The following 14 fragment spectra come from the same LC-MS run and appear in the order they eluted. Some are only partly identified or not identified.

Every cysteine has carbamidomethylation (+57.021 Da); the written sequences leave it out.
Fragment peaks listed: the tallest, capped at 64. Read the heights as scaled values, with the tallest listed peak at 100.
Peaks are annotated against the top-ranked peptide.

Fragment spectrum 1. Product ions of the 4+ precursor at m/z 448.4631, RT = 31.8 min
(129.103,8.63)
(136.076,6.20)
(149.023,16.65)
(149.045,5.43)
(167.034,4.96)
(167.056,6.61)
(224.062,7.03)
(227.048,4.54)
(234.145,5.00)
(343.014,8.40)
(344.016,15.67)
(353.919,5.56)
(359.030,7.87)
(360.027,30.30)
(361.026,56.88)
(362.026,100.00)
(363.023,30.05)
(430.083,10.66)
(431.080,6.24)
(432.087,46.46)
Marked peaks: no assignments
First choice: not identified
Observed mass: 1789.823 Da

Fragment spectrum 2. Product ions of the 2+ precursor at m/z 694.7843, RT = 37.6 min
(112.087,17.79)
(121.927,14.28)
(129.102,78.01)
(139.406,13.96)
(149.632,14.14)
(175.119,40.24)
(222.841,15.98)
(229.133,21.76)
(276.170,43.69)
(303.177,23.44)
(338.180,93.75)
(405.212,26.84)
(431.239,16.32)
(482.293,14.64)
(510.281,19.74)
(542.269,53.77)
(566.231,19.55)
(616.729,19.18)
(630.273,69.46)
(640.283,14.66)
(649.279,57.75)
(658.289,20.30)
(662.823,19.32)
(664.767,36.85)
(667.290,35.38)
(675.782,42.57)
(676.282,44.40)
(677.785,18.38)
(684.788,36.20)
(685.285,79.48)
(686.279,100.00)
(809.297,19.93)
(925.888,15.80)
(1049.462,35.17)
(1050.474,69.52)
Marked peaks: no assignments
First choice: unidentified
Observed mass: 1387.554 Da

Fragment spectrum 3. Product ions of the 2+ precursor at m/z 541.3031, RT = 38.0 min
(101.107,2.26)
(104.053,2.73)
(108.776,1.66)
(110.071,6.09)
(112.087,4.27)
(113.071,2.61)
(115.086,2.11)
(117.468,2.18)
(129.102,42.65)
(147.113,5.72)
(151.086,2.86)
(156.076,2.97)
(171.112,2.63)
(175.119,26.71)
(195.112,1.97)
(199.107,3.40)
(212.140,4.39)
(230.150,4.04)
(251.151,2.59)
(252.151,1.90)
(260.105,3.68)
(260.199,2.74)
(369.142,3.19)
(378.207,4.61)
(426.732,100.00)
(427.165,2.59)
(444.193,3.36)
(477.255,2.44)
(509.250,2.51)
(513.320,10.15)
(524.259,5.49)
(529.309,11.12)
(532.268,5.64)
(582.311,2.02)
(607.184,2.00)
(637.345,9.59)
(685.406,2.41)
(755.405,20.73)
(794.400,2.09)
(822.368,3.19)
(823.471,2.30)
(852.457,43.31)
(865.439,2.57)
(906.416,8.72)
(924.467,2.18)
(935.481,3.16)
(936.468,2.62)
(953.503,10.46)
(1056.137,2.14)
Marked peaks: 101.107 -> a1; 112.087 -> immonium R-NH3; 171.112 -> int TP-CO; 175.119 -> y1; 195.112 -> int PP; 199.107 -> int TP; 212.140 -> b2-H2O; 230.150 -> b2; 378.207 -> y7++; 426.732 -> y8++; 477.255 -> y9++; 529.309 -> y5; 755.405 -> y7; 794.400 -> b8; 852.457 -> y8; 953.503 -> y9
First choice: KTPPEPGSLR
Estimated confidence: 0.95
Other possibilities: none found
Modified residues: none | Share of listed intensity explained: 61% | Observed mass: 1080.592 Da | Residues the ladder does not order: P4-E5, P6-S8

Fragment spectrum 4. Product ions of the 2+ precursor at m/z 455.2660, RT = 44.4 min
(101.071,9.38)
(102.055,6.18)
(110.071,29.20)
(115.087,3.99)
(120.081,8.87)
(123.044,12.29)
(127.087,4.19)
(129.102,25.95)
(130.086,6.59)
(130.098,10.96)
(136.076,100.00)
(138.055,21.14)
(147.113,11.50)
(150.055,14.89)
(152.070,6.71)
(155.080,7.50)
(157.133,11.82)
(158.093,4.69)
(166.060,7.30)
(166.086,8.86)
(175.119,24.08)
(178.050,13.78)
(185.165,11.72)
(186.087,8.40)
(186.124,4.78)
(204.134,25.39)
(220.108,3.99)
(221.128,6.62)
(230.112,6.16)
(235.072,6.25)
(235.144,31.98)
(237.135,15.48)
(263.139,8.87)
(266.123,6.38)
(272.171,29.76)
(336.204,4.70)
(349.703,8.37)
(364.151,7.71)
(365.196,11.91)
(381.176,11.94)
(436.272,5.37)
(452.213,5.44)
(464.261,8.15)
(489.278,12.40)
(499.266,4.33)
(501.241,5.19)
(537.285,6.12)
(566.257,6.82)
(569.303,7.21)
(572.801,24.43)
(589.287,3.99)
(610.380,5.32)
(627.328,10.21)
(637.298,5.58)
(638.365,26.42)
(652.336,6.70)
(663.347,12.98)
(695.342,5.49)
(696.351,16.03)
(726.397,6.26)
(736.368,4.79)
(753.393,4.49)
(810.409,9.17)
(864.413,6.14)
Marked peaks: no assignments
First choice: no peptide assigned
Observed mass: 908.517 Da

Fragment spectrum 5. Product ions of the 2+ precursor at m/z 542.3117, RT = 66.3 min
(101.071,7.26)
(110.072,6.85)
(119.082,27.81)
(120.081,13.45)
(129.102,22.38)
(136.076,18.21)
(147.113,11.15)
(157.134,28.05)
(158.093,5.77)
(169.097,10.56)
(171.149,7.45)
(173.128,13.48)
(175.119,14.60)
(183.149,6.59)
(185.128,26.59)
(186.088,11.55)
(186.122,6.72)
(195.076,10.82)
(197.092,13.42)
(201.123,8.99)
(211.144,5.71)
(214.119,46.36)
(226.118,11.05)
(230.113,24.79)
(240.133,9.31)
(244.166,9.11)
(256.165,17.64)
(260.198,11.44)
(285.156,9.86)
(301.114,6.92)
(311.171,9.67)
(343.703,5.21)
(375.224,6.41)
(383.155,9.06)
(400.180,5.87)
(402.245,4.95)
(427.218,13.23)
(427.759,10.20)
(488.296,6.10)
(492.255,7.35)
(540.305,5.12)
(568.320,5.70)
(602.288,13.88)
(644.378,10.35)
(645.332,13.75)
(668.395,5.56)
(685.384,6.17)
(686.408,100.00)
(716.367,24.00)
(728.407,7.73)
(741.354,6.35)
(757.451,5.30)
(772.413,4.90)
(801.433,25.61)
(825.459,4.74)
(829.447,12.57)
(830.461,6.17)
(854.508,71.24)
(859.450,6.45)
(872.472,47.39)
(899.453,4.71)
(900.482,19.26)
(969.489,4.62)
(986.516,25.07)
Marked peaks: 101.071 -> immonium Q; 158.093 -> y1-NH3; 175.119 -> y1; 230.113 -> b2; 427.759 -> y7++; 644.378 -> y5; 757.451 -> y6; 854.508 -> y7
First choice: TQPLEQIVR
Estimated confidence: 0.70
Other possibilities: none found
Observed mass: 1082.609 Da
Likely also present: VNADPTLDLK (2+, m/z 543.29): 147.113 -> y1; 214.119 -> b2; 260.198 -> y2; 285.156 -> b3; 375.224 -> y3; 400.180 -> b4; 686.408 -> y6; 801.433 -> y7; 872.472 -> y8; 986.516 -> y9

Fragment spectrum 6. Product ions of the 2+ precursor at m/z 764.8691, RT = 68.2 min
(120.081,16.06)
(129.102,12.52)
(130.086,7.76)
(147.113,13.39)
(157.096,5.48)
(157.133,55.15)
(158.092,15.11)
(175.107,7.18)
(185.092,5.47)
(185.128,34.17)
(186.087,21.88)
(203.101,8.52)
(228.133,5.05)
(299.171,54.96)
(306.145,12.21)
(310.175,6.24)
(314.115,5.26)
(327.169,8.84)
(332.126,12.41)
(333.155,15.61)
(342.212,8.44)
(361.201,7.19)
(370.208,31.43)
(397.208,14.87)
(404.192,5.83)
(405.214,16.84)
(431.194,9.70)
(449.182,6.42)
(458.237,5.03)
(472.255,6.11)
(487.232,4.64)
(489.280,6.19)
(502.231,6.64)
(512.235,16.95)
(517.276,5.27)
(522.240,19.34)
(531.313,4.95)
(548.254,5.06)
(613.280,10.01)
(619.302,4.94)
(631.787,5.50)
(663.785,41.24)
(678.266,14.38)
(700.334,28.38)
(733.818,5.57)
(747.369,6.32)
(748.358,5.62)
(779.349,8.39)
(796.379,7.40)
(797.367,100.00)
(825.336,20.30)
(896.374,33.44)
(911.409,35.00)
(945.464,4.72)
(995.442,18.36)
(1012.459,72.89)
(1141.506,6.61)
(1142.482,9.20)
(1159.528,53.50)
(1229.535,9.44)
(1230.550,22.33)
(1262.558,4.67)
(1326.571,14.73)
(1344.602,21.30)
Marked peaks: no assignments
First choice: none found
Observed mass: 1527.724 Da

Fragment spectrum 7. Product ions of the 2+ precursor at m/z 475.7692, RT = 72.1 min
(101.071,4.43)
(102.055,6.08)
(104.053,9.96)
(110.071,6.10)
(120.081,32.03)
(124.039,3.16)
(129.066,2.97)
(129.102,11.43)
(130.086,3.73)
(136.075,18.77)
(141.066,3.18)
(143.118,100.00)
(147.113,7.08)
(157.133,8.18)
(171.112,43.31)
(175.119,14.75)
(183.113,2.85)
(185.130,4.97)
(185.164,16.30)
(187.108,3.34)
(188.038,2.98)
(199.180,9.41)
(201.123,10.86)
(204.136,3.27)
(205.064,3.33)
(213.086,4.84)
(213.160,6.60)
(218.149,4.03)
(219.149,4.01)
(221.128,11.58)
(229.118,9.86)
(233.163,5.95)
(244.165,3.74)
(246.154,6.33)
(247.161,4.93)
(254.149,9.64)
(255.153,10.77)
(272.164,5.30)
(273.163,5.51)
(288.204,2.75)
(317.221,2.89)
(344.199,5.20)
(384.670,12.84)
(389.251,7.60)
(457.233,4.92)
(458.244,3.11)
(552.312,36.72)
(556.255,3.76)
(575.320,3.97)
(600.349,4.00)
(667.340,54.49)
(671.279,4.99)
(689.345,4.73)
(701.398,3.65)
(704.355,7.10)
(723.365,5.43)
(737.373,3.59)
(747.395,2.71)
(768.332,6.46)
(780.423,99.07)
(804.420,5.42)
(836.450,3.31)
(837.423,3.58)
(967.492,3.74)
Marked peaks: 136.075 -> immonium Y; 143.118 -> a2; 171.112 -> b2; 175.119 -> y1; 185.164 -> int VL-CO; 201.123 -> int LD-CO; 213.160 -> int VL; 229.118 -> int LD; 288.204 -> y2; 389.251 -> y3; 552.312 -> y4; 667.340 -> y5; 780.423 -> y6
First choice: AVLDYTIR
Estimated confidence: 0.95
Other possibilities: none found
Modified residues: none | Share of listed intensity explained: 58% | Observed mass: 949.524 Da | Residues the ladder does not order: A1-V2

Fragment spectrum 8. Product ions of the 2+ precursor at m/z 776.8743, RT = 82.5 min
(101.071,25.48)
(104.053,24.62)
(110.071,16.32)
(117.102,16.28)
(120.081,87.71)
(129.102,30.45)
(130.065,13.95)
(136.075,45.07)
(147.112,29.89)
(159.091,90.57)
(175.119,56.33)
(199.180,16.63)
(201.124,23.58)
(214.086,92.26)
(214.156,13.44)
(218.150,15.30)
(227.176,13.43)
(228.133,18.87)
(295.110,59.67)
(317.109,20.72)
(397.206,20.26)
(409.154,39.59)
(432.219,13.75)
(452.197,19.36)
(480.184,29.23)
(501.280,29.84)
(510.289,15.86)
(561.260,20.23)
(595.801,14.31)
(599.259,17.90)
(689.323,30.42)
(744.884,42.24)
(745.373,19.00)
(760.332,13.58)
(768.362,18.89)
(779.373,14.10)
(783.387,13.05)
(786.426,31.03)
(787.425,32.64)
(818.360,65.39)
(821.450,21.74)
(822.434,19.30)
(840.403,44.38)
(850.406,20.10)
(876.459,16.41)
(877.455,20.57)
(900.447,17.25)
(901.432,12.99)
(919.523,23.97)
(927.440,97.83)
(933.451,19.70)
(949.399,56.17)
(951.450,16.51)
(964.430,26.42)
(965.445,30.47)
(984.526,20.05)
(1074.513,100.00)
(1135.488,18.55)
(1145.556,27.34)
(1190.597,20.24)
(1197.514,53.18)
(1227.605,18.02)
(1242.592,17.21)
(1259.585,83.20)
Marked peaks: no assignments
First choice: unidentified
Observed mass: 1551.734 Da

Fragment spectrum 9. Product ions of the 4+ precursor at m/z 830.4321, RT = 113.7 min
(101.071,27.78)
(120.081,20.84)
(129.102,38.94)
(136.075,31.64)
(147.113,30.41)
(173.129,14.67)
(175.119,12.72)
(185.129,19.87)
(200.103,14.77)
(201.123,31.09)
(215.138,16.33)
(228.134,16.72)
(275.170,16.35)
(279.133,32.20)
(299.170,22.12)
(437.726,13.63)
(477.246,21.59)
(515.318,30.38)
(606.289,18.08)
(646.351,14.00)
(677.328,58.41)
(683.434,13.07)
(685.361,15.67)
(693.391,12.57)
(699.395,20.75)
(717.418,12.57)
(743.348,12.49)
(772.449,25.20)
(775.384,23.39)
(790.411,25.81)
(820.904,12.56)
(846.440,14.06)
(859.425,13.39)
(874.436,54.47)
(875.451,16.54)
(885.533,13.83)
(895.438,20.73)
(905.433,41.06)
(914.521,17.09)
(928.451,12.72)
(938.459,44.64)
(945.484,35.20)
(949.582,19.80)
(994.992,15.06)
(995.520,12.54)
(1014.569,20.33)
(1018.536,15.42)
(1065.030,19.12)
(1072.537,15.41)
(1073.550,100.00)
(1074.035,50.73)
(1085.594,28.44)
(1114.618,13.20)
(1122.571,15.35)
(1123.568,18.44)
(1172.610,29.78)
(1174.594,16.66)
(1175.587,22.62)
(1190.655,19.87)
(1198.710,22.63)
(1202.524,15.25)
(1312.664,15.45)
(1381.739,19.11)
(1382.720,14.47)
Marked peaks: no assignments
First choice: unassigned
Observed mass: 3317.699 Da

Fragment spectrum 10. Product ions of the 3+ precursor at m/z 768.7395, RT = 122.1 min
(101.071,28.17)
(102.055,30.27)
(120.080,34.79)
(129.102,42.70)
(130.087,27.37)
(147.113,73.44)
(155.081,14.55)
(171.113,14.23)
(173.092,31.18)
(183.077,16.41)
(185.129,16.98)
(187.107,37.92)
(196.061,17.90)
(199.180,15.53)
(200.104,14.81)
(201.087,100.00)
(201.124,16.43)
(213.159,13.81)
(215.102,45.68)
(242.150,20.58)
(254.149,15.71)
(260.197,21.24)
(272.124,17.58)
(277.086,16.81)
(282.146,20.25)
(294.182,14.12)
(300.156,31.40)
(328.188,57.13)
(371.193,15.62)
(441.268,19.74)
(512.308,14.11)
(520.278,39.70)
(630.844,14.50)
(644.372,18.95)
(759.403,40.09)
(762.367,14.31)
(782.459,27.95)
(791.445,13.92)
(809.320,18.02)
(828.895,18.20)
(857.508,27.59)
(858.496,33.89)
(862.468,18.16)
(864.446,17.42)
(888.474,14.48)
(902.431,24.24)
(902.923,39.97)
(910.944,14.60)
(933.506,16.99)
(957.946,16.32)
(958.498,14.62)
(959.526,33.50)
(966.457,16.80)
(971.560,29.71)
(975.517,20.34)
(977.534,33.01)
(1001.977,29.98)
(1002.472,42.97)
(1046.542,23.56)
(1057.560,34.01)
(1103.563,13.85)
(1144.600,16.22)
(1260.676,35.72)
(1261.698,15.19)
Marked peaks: 102.055 -> immonium E; 120.080 -> immonium F; 129.102 -> y1-H2O; 130.087 -> y1-NH3; 147.113 -> y1; 173.092 -> a2; 183.077 -> b2-H2O; 200.104 -> int GAA; 201.087 -> b2; 242.150 -> int ALG; 260.197 -> y2; 272.124 -> b3; 328.188 -> int LVD; 371.193 -> int EALG; 441.268 -> int ILVD; 644.372 -> y7; 759.403 -> y8; 888.474 -> y17++; 971.560 -> y10
First choice: AEALGSFLMENGILVDANGAALK
Estimated confidence: 0.85
Other possibilities: none found
Modified residues: none | Share of listed intensity explained: 38% | Observed mass: 2303.197 Da | Residues the ladder does not order: A1-E2, L4-S6, F7-I13, L14-V15, A17-A21

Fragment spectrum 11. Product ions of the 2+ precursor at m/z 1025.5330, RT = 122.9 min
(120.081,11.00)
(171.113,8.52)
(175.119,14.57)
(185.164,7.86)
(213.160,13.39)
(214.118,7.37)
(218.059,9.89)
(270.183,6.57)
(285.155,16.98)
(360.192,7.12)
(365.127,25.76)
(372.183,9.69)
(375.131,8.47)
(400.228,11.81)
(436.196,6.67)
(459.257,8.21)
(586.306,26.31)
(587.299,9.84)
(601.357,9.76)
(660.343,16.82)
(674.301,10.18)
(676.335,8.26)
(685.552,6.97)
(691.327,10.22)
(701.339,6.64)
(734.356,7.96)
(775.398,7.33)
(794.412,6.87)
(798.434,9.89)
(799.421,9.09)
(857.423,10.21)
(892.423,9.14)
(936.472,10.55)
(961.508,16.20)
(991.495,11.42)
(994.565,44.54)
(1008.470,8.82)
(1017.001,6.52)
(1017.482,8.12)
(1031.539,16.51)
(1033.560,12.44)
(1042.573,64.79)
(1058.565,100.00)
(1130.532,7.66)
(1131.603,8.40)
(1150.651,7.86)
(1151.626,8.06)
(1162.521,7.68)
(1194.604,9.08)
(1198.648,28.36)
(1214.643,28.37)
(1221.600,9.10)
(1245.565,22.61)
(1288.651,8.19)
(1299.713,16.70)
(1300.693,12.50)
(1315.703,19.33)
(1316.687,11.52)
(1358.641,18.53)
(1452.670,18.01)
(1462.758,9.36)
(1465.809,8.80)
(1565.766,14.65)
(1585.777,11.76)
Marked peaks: no assignments
First choice: none found
Observed mass: 2049.051 Da
Part of the spectrum fits: CGFVNLIDICGVDWPQR (2+, m/z 1024.98): 175.119 -> y1; 218.059 -> b2; 365.127 -> b3; 400.228 -> y3; 586.306 -> y4; 691.327 -> b6; 701.339 -> y5; 857.423 -> y7; 1245.565 -> y10; 1585.777 -> y13

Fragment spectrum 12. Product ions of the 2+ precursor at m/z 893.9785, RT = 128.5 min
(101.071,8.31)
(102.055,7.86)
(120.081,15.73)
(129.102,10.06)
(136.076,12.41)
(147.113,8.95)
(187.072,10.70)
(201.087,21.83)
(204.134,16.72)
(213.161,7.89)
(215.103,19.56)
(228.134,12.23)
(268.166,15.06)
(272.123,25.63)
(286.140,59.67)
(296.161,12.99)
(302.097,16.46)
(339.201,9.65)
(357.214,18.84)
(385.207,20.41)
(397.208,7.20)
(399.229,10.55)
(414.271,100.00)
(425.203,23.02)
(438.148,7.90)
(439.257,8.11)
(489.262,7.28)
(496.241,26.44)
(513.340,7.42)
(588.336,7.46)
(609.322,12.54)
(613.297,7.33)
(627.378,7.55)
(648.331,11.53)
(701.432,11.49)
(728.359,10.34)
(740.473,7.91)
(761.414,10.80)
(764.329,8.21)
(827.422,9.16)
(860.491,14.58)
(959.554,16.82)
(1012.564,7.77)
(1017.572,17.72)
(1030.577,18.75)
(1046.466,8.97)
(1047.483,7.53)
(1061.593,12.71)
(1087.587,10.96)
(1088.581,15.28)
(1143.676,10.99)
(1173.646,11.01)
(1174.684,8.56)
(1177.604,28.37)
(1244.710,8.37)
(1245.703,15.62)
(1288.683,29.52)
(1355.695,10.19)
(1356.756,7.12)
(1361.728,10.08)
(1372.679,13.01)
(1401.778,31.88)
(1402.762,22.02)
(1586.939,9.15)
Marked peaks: 101.071 -> immonium Q; 102.055 -> immonium E; 129.102 -> y1-H2O; 147.113 -> y1; 187.072 -> b2; 302.097 -> b3; 357.214 -> y3-NH3; 489.262 -> y4; 588.336 -> y5; 1012.564 -> y9-H2O; 1030.577 -> y9; 1143.676 -> y10; 1244.710 -> y11
First choice: DADLQTLETVLVDNLK
Estimated confidence: 0.90
Other possibilities: none found
Modified residues: none | Share of listed intensity explained: 14% | Observed mass: 1785.942 Da | Residues the ladder does not order: D1-A2, L4-Q5, E8-L11, D13-L15
Likely also present: VDAVIDDVVVLSEWVK (2+, m/z 893.48): 215.103 -> b2; 286.140 -> b3; 385.207 -> b4; 860.491 -> y7; 959.554 -> y8; 1173.646 -> y10; 1288.683 -> y11

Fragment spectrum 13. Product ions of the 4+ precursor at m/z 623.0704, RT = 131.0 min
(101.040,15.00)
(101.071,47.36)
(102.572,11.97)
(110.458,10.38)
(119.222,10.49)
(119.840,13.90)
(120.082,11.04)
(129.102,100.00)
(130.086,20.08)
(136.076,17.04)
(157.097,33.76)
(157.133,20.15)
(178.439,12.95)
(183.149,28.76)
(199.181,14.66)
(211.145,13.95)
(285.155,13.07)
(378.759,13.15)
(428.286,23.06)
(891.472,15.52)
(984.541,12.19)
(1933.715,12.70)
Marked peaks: no assignments
First choice: unidentified
Observed mass: 2488.252 Da

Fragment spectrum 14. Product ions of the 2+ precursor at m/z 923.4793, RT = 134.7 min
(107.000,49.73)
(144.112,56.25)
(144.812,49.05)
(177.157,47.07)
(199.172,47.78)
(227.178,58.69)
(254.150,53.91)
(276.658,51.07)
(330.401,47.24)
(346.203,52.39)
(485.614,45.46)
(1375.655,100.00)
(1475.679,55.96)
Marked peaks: no assignments
First choice: unidentified
Observed mass: 1844.944 Da

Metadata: Digested with trypsin. Data were collected with HCD fragmentation on Orbitrap Exploris 480.